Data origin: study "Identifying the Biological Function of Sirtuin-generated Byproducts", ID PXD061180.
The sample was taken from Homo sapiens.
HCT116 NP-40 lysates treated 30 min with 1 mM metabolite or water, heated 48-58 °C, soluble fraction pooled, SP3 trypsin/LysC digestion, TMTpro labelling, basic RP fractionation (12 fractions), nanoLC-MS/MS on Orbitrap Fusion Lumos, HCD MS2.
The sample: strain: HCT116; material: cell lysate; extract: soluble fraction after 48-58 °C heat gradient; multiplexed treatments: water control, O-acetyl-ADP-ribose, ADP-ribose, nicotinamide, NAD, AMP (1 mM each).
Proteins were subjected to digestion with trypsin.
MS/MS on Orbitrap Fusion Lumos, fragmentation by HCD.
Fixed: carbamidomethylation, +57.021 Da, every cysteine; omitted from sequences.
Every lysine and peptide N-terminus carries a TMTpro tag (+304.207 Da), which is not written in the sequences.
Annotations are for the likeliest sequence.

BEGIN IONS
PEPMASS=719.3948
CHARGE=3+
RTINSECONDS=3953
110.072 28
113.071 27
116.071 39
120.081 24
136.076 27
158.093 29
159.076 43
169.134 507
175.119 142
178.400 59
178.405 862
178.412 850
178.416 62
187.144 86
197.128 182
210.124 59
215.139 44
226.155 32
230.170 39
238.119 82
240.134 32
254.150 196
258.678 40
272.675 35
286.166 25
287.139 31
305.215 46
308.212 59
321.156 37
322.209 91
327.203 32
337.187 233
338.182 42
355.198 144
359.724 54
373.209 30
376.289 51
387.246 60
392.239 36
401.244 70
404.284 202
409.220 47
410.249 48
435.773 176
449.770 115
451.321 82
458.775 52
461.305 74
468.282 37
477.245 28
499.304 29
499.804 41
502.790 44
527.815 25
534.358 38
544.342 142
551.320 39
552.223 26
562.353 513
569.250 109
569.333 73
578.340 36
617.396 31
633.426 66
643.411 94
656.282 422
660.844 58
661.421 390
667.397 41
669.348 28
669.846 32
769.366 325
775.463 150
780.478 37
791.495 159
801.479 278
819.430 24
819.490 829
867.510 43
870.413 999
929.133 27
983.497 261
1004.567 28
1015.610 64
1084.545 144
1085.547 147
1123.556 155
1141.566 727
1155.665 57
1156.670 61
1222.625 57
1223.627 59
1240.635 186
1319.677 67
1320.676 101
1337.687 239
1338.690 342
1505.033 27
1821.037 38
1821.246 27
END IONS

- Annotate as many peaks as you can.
  175.12 [y1], 338.18 [y2], 409.22 [y3], 569.25 [y4], 656.28 [y5], 769.37 [y6], 870.41 [y7], 983.50 [y8], 1084.55 [y9], 1141.57 [y10], 1240.64 [y11], 1337.69 [y12], 669.35 [y12²⁺], 404.28 [b1], 461.31 [b2], 562.35 [b3], 661.42 [b4], 819.49 [b6], 1015.61 [b8], 158.09 [y1-NH3], 321.16 [y2-NH3], 552.22 [y4-NH3], 1123.56 [y10-H2O], 1222.63 [y11-H2O], 1319.68 [y12-H2O], 544.34 [b3-H2O], 643.41 [b4-H2O], 801.48 [b6-H2O], 1155.67 [b10-H2O], 376.29 [a1], 534.36 [a3], 633.43 [a4], 791.50 [a6], 159.08 [int(GT)], 169.13 [int(PV-CO)], 187.14 [int(TI-CO)], 197.13 [int(PV)], 215.14 [int(TI)], 254.15 [int(PVG)], 355.20 [int(VGTP)], 373.21 [int(GTIT)], 468.28 [int(PVGTI)], 569.33 [int(PVGTIT)], 136.08 [imm. Y], 305.22 [whole tag], 669.85 [y12²⁺ iso1], 1085.55 [y9 iso1], 1156.67 [b10-H2O iso1], 1223.63 [y11-H2O iso1], 1320.68 [y12-H2O iso1], 1338.69 [y12 iso1]

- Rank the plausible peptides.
  VGTVGTPVGTITLSCAYR
Confidence: high, 99%
Alternative assignments: none

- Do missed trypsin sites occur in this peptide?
  No, none.

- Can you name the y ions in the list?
  y1, y2, y3, y4, y5, y6, y7, y8, y9, y10, y11 and y12.

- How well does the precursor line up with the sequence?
  Error -0.3 ppm vs. calculated m/z 719.3950.

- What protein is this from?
  Autophagy-related protein 13 (ATG13, O75143), residues 173 to 190.